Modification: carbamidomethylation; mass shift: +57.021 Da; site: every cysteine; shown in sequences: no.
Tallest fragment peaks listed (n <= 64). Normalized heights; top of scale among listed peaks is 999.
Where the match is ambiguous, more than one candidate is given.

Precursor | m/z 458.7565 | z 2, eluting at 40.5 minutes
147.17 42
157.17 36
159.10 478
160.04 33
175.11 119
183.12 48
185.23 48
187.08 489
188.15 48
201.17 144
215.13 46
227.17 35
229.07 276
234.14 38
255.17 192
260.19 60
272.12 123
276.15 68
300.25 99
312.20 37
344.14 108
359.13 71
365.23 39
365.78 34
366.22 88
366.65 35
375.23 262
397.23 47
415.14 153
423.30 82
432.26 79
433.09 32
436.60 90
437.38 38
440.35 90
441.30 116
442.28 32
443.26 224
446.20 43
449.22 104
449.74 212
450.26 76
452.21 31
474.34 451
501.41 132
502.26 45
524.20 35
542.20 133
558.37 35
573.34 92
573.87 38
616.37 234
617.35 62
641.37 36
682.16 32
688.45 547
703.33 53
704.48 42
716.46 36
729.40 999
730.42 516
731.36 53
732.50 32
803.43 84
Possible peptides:
- IDDVVVTR - 99%
PTMs: none; Theoretical neutral mass: 915.5025 Da; Mass error: -4.5 ppm; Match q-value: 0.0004; Residues whose order the peaks leave open: none
Interpreted peaks:
147.17 42 unknown
157.17 36 y1-H2O
159.10 478 unknown
160.04 33 unknown
175.11 119 y1
183.12 48 unknown
185.23 48 unknown
187.08 489 unknown
188.15 48 unknown
201.17 144 a2
215.13 46 unknown
227.17 35 unknown
229.07 276 b2
234.14 38 unknown
255.17 192 unknown
260.19 60 unknown
272.12 123 unknown
276.15 68 y2
300.25 99 unknown
312.20 37 unknown
344.14 108 b3
359.13 71 unknown
365.23 39 unknown
365.78 34 unknown
366.22 88 unknown
366.65 35 unknown
375.23 262 y3
397.23 47 unknown
415.14 153 unknown
423.30 82 unknown
432.26 79 unknown
433.09 32 unknown
436.60 90 unknown
437.38 38 unknown
440.35 90 unknown
441.30 116 unknown
442.28 32 unknown
443.26 224 b4
446.20 43 unknown
449.22 104 unknown
449.74 212 prec-H2O++
450.26 76 unknown
452.21 31 unknown
474.34 451 y4
501.41 132 unknown
502.26 45 unknown
524.20 35 b5-H2O
542.20 133 b5
558.37 35 unknown
573.34 92 y5
573.87 38 unknown
616.37 234 unknown
617.35 62 unknown
641.37 36 b6
682.16 32 unknown
688.45 547 y6
703.33 53 unknown
704.48 42 unknown
716.46 36 unknown
729.40 999 unknown
730.42 516 unknown
731.36 53 unknown
732.50 32 unknown
803.43 84 y7

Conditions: This one is from Prymnesium parvum. The sample: strain: 12B1; material: lyophilized cell pellet; extract: tryptic peptides (urea/SDS lysate). Protease used: trypsin. Acquisition: CID on Orbitrap Fusion. Fragments were measured at unit resolution, so match them within 0.5 m/z.